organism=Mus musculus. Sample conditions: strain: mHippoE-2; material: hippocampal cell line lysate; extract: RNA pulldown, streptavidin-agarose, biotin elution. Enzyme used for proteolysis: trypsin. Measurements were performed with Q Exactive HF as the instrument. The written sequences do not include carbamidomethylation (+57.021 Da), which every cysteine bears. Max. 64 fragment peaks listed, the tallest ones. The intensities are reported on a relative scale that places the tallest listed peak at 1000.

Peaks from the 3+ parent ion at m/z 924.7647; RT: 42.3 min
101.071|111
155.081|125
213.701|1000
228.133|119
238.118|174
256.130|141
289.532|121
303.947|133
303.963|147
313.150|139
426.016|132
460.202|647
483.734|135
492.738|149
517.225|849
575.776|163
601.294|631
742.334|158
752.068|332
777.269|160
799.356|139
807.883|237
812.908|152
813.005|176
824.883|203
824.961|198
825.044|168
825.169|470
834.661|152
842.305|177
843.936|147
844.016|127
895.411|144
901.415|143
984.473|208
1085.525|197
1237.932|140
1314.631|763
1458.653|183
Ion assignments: y6 517.225 | b13 1314.631 | y5 460.202 | b5 601.294 | b10 984.473 | b11 1085.525 | y16 1458.653 | int(TGP-H2O) 238.118 | y8 742.334 | b10²⁺ 492.738 | b18²⁺ 901.415 | int(TGP) 256.130 | int(PGGT) 313.150 | y9 799.356 | b10-H2O²⁺ 483.734 | int(PG) 155.081 | immonium Q 101.071
Peptide: SRVEEPGGTATTQPTAM[+15.9949]AATGPQGPGTGE - high
Elemental formula: C112H182N34O46S; Monoisotopic mass: 2771.2668 Da; Bond coverage: 9 of 28; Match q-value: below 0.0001; Species: Mus musculus; Order not fixed by the main ion series: S1-E5, P6-A10, T12-Q13, P14-A18, A19-T20, P22-Q23, P25-E29